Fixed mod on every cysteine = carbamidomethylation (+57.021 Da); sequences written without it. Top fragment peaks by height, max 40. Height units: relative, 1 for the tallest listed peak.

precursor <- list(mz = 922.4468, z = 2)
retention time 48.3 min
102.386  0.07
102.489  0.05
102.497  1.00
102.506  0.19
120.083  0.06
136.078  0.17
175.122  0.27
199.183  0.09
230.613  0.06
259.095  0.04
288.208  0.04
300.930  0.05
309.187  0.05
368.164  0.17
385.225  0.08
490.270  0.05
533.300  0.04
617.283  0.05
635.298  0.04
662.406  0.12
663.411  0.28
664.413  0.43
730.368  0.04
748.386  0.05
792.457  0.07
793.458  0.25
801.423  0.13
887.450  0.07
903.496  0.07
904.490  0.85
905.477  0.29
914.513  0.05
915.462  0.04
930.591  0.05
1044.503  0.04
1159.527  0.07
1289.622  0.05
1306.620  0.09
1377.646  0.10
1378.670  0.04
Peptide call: FGYVAFDENPDVQNTK
How sure: fairly high, 90%
Mods: none | Molecular formula: C83H118N20O28 | Calculated monoisotopic mass: 1842.8424 Da | Bonds covered: 8 of 15 | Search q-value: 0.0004 | Measured neutral mass: 1842.879 Da | Order taken from the database: F1-Y3, P10-V12, Q13-K16
Assignments:
- b3, 368.164
- imm. Y, 136.078
- y7, 801.423
- y12, 1377.646
- y11, 1306.620
- y10, 1159.527
- imm. F, 120.083
- y4, 490.270
- y9, 1044.503
- y8, 915.462

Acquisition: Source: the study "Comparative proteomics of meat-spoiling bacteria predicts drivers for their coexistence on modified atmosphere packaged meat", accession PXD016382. Digestion: trypsin. Instrument: Q Exactive HF-X (fragmentation by HCD).